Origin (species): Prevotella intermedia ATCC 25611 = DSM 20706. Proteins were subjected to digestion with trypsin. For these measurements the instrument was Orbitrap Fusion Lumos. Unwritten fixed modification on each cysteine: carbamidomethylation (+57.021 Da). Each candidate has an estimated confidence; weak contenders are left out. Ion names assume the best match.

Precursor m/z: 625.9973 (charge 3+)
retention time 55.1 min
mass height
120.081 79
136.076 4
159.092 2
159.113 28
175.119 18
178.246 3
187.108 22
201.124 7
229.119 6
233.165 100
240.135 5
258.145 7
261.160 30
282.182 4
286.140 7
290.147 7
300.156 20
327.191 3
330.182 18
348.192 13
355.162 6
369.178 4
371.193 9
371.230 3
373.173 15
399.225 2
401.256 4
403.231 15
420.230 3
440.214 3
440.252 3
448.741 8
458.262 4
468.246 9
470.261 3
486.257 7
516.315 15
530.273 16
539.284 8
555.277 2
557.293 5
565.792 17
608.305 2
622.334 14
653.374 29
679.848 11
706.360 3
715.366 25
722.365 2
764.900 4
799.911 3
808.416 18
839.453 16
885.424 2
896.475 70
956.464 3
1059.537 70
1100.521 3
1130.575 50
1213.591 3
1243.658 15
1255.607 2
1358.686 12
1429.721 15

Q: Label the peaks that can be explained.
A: 175.119 y(1) | 290.147 y(2) | 403.231 y(3) | 516.315 y(4) | 653.374 y(5) | 327.191 y(5) 2+ | 839.453 y(6) | 420.230 y(6) 2+ | 896.475 y(7) | 448.741 y(7) 2+ | 1059.537 y(8) | 530.273 y(8) 2+ | 1130.575 y(9) | 565.792 y(9) 2+ | 1243.658 y(10) | 622.334 y(10) 2+ | 1358.686 y(11) | 679.848 y(11) 2+ | 1429.721 y(12) | 715.366 y(12) 2+ | 764.900 y(13) 2+ | 808.416 y(14) 2+ | 539.284 y(14) 3+ | 261.160 b(2) | 348.192 b(3) | 706.360 y(12)-H2O 2+ | 330.182 b(3)-H2O | 233.165 a(2) | 159.113 SV-CO internal | 187.108 SV internal | 201.124 LS internal | 229.119 DL internal | 240.135 SVA-H2O internal | 258.145 SVA internal | 286.140 VAD internal | 300.156 ADL internal | 371.193 ADLA internal | 371.230 LSVA internal | 373.173 SVAD internal | 399.225 VADL internal | 120.081 immonium F | 136.076 immonium Y | 159.092 immonium W

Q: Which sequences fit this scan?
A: FLSVADLAYGWHILDR
Confidence: 99%